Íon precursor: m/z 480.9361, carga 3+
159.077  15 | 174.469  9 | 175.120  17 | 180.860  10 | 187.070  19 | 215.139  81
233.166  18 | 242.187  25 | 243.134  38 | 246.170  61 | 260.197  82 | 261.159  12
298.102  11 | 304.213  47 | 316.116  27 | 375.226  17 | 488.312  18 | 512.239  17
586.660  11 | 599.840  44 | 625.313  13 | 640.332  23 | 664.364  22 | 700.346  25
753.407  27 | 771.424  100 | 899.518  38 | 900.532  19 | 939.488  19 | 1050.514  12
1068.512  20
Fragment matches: 260.197: y2; 375.226: y3; 488.312: y4; 771.424: y7; 899.518: y8; 599.840: y11²⁺; 664.364: y12²⁺; 243.134: b2; 242.187: y2-H2O; 753.407: y7-H2O; 215.139: a2; 159.077: int. EG-CO; 187.070: int. EG; 298.102: int. EGE-H2O; 316.116: int. EGE
Interpretation: IEGELKGPELDLK
Match confidence: 0.99
Mass error: -0.5 ppm; Bonds covered: 7 of 12; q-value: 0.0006; Protein: AHNAK nucleoprotein (Ahnak, E9Q616); Location: 2321-2333; Order not fixed by the main ion series: G3-L5, G7-E9, L12-K13

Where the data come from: Biological source: Mus musculus. The proteins were cleaved with trypsin. How were the spectra acquired? On Orbitrap Exploris 480, using HCD.